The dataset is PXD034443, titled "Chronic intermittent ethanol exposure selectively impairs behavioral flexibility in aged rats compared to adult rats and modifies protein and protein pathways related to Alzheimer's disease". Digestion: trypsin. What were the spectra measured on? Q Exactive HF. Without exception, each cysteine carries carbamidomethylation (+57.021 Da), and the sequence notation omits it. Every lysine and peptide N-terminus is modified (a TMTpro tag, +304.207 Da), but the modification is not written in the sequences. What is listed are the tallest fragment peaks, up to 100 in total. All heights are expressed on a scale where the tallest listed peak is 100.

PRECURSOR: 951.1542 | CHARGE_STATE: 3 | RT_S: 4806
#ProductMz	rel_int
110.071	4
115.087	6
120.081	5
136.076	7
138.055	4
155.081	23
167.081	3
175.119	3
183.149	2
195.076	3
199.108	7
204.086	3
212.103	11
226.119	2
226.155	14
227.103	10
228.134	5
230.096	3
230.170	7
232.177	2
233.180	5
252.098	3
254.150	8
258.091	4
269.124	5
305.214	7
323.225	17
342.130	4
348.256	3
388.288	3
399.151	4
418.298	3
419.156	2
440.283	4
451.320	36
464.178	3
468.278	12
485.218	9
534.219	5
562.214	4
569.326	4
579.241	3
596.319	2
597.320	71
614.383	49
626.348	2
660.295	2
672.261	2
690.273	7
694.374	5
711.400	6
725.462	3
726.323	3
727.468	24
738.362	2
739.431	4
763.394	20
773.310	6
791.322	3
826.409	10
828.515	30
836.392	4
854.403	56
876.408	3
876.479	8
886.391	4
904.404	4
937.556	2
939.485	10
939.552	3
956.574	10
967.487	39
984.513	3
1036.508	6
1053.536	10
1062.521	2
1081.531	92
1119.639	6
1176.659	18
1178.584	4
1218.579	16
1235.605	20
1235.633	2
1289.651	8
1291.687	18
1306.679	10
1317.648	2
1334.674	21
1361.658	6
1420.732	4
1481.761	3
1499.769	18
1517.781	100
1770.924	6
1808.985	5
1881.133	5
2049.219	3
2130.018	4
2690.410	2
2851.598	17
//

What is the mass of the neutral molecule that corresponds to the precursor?
Neutral mass: 2850.441 Da; formula: (m/z − 1.00728) × 3.

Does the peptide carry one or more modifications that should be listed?
Yes. Reportable: deamidation on N12.

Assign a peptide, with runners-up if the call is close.
1. YEPCLNPGVPEN(+0.98)GYQTLYK 99%

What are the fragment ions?
immonium Y 136.076; PG internal 155.081; EP-CO internal 199.108; NP internal 212.103; EP internal 227.103; LN internal 228.134; PC-CO internal 230.096; PGV internal 254.150; PC internal 258.091; NPG internal 269.124; intact tag 305.214; PEN(+0.98) internal 342.130; PEN(+0.98)G internal 399.151; a1 440.283; y1 451.320; N(+0.98)GYQ internal 464.178; b1 468.278; PCLN internal 485.218; PEN(+0.98)GY internal 562.214; a2 569.326; b2 597.320; y2 614.383; PEN(+0.98)GYQ internal 690.273; b3 694.374; y3 727.468; a4 826.409; y4 828.515; b4-H2O 836.392; b4 854.403; y5-NH3 939.552; y5 956.574; b5 967.487; a6 1053.536; b6 1081.531; y6 1119.639; y7 1176.659; b7 1178.584; b8-NH3 1218.579; b8 1235.605; y8 1291.687; a9 1306.679; b9-NH3 1317.648; b9 1334.674; y9 1420.732; y10-H2O 1499.769; y10 1517.781; y13 1770.924

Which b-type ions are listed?
b1, b2, b3, b4, b5, b6, b7, b8 and b9.